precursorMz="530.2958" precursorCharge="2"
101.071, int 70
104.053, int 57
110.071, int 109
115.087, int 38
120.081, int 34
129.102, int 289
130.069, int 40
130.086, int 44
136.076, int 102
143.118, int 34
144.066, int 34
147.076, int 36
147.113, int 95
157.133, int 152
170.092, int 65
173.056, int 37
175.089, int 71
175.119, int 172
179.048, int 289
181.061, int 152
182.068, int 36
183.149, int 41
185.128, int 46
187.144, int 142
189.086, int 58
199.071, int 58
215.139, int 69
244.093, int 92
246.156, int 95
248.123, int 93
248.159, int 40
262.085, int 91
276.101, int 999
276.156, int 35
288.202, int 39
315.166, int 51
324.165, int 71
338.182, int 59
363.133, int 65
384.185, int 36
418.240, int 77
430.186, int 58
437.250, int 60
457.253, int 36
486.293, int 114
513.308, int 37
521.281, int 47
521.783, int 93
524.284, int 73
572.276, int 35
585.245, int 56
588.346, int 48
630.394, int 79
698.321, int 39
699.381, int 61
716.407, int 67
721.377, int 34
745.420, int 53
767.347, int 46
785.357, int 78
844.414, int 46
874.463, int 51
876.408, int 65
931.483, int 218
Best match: KGEDVLGSVR
How sure: high
Other possibilities: none found
Modified residues: none
Formula: C44H78N14O16
Calculated mass: 1058.5720 Da
Explained intensity: 15%
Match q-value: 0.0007
Protein match: Methionine--tRNA ligase, cytoplasmic (MARS1, P56192)
Measured neutral mass: 1058.577 Da
Residues the ladder does not order: V5-L6, G7-V9
Annotated peaks:
175.119: y1
315.166: b3
418.240: y4
513.308: y5-H2O
521.783: p-NH3^2
630.394: y6
745.420: y7
874.463: y8
931.483: y9

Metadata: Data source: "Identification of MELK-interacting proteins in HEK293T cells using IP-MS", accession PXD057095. organism=Homo sapiens. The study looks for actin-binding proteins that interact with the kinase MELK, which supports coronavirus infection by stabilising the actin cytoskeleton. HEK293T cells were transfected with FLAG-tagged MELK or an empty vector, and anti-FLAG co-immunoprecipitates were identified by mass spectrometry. The sample: strain: HEK293T; material: cell lysate; extract: anti-FLAG immunoprecipitate, 3×FLAG peptide eluate; time: 48 h after transfection. Enzyme used for proteolysis: trypsin. Precursors were fragmented using HCD; instrument: Q Exactive HF.